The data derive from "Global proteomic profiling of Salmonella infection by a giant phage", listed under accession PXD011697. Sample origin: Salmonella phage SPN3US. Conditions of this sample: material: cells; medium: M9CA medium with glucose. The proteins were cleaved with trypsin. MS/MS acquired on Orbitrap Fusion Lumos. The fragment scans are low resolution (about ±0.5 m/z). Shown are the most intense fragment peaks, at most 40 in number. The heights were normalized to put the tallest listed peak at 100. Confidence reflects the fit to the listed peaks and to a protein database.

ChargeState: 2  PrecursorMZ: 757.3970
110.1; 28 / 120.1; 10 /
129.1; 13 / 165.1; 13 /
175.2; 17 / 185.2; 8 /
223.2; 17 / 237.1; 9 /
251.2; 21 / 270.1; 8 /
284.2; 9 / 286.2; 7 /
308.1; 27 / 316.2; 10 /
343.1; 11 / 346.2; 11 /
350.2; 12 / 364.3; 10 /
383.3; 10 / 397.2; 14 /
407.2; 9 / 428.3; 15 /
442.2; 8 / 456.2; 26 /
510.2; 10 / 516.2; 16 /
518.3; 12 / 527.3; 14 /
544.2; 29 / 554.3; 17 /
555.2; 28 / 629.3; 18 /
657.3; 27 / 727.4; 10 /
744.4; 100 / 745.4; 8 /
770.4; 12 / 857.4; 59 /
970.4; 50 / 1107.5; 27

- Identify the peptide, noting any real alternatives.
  {"FC[Carbamidomethyl]VHLIPETLER": 0.99}

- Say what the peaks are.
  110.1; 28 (imm. H) / 120.1; 10 (unknown) /
129.1; 13 (unknown) / 165.1; 13 (unknown) /
175.2; 17 (y1) / 185.2; 8 (unknown) /
223.2; 17 (unknown) / 237.1; 9 (unknown) /
251.2; 21 (unknown) / 270.1; 8 (unknown) /
284.2; 9 (unknown) / 286.2; 7 (y2-H2O) /
308.1; 27 (b2) / 316.2; 10 (unknown) /
343.1; 11 (unknown) / 346.2; 11 (unknown) /
350.2; 12 (unknown) / 364.3; 10 (unknown) /
383.3; 10 (unknown) / 397.2; 14 (unknown) /
407.2; 9 (b3) / 428.3; 15 (unknown) /
442.2; 8 (unknown) / 456.2; 26 (unknown) /
510.2; 10 (unknown) / 516.2; 16 (a4) /
518.3; 12 (y4) / 527.3; 14 (unknown) /
544.2; 29 (b4) / 554.3; 17 (y9++) /
555.2; 28 (unknown) / 629.3; 18 (a5 or y5-H2O) /
657.3; 27 (b5) / 727.4; 10 (y6-NH3) /
744.4; 100 (y6) / 745.4; 8 (y6 13C) /
770.4; 12 (b6) / 857.4; 59 (y7) /
970.4; 50 (y8) / 1107.5; 27 (y9)